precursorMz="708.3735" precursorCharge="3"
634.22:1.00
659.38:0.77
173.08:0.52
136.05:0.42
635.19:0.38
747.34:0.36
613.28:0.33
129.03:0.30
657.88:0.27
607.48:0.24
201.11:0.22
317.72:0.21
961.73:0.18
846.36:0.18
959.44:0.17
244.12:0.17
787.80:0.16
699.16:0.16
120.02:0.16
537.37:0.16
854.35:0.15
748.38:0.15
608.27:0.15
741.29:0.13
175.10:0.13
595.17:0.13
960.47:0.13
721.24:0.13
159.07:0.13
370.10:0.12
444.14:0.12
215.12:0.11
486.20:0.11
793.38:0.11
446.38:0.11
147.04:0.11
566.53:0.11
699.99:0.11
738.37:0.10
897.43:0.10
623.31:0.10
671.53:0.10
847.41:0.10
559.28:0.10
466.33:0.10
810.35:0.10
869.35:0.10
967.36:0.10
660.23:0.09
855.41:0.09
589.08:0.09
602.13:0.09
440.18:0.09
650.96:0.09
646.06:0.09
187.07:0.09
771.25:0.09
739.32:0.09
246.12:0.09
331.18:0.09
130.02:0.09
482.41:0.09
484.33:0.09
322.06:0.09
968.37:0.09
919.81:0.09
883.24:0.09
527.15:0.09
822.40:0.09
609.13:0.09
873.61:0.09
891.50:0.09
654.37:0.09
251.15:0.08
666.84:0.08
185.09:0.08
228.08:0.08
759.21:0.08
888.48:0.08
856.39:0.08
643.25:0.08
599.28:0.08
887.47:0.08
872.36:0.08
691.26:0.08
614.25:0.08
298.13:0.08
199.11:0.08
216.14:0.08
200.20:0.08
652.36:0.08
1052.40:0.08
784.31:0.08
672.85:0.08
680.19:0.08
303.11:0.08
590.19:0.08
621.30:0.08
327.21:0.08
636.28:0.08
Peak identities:
175.10 → y1
303.11 → y2
440.18 → y3
634.22 → y5
747.34 → y6
846.36 → y7
959.44 → y8
652.36 → y11²⁺
759.21 → y13²⁺
897.43 → y15²⁺
201.11 → b2
444.14 → b4
721.24 → b6
891.50 → b8
173.08 → a2
136.05 → imm. Y
635.19 → y5 isotope
748.38 → y6 isotope
847.41 → y7 isotope
960.47 → y8 isotope
Putative IDs:
#1 SLENYNVAC(cam)ILVLPPHQR (0.99)
Molecular formula: C94H151N27O27S
Bond coverage: 14 of 17
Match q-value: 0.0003
Observed mass: 2122.099 Da
Residues whose order the peaks leave open: S1-L2, C9-I10

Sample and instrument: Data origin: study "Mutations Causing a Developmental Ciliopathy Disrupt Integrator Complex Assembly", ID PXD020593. The study covers Drosophila melanogaster and Homo sapiens. The proteins had been digested by trypsin. Instrument of acquisition: Orbitrap Fusion. Fragment m/z values are accurate only to about 0.5.